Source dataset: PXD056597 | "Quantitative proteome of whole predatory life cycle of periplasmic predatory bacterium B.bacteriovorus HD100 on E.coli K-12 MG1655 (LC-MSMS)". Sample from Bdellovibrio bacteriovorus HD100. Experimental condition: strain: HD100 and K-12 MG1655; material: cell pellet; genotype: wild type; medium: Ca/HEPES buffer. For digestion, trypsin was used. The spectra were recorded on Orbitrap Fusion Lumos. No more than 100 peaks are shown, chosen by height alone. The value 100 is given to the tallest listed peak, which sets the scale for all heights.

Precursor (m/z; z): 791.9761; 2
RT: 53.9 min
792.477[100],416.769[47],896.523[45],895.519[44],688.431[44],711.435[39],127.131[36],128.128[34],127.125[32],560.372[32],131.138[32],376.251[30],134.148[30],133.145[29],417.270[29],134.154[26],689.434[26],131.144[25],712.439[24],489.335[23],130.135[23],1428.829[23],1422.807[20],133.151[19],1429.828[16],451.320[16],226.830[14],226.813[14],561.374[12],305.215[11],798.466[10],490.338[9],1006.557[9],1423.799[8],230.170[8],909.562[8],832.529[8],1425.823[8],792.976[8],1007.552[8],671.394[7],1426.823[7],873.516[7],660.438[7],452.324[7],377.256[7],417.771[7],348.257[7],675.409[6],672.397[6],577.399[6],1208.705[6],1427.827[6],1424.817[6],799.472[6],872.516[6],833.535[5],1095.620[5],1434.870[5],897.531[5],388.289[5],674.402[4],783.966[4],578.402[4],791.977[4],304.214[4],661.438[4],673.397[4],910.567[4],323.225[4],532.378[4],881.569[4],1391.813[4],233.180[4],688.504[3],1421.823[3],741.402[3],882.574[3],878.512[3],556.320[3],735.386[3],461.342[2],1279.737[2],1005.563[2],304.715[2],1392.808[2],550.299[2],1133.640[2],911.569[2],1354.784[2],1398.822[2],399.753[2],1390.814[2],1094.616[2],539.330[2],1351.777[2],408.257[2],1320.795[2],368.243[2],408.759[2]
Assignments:
ion	m/z
y1 +K(+304.21)	451.320
y3 +PY	711.435
y4 +S	798.466
y5 +P	895.519
y7 +AQ	1094.616
b1 +(+304.21)-A	376.251
b2 +L	489.335
b3 +A	560.372
b4 +Q	688.431
b6 +PS	872.516
y6-H2O	1005.563
y6-NH3	1006.557
a1	348.257
a2	461.342
a3	532.378
a4	660.438
precursor 2+	791.977
intact tag	305.215
reporter	127.125
reporter	127.131
reporter	128.128
reporter	130.135
reporter	131.138
reporter	131.144
reporter	133.145
reporter	133.151
reporter	134.148
reporter	134.154
b1 isotope	377.256
y1 isotope	452.324
b2 isotope	490.338
b3 isotope	561.374
a4 isotope	661.438
b4 isotope	689.434
y3 isotope	712.439
y4 isotope	799.472
y5 isotope	896.523
y5 2nd isotope	897.531
y6-NH3 isotope	1007.552
Best match: (+304.21)-ALAQPSPYK(+304.21)
How sure: 99%
Modified residues: a TMTpro tag on the N-terminus and a TMTpro tag on K9
Calculated monoisotopic mass: 1581.9376 Da
Precursor mass error: +0.0 ppm
Backbone bonds with an ion: 7 of 8
Observed mass: 1581.938 Da
Stretches of unproven order: P7-Y8